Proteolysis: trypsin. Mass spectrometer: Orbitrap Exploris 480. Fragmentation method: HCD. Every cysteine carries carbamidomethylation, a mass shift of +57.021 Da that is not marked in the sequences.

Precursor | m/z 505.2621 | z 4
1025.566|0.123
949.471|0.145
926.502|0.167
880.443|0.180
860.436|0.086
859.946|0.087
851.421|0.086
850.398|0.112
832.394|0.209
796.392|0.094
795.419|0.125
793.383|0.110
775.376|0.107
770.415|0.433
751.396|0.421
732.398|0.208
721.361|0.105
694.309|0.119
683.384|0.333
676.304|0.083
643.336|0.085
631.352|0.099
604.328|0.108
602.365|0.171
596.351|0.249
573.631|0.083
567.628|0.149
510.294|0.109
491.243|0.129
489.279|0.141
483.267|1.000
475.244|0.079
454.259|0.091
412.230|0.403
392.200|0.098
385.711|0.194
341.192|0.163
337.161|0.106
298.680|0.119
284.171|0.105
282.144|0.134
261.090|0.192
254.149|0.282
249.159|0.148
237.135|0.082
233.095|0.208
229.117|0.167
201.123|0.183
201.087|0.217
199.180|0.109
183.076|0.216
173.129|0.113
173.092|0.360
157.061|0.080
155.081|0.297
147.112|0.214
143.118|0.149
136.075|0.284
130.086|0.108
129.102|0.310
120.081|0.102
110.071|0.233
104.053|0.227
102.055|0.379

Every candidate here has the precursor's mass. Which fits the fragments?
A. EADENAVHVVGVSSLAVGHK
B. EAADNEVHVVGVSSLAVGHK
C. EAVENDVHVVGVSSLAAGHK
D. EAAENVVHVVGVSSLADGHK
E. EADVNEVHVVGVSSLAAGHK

C. b and y ions matched: 4 for A, 4 for B, 18 for C, 7 for D and 15 for E.

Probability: 0.99
What each peak is: 147.112 = y_1 | 284.171 = y_2 | 341.192 = y_3 | 412.230 = y_4 | 483.267 = y_5 | 596.351 = y_6 | 298.680 = y_6++ | 683.384 = y_7 | 770.415 = y_8 | 385.711 = y_8++ | 926.502 = y_10 | 1025.566 = y_11 | 631.352 = y_13++ | 454.259 = y_14+++ | 795.419 = y_16++ | 859.946 = y_17++ | 573.631 = y_17+++ | 201.087 = b_2 | 129.102 = y_1-H2O | 130.086 = y_1-NH3 | 851.421 = y_17-NH3++ | 183.076 = b_2-H2O | 282.144 = b_3-H2O | 102.055 = a_1 | 173.092 = a_2 | 173.129 = int SL-CO | 201.123 = int SL | 229.117 = int VE | 237.135 = int VH | 337.161 = int AAGH | 110.071 = imm H
Apparently also in the isolation window: MEFLTNEK, 2+, precursor 506.24. Ions: 261.090 = b_2 | 491.243 = y_4 | 604.328 = y_5 | 751.396 = y_6 | 880.443 = y_7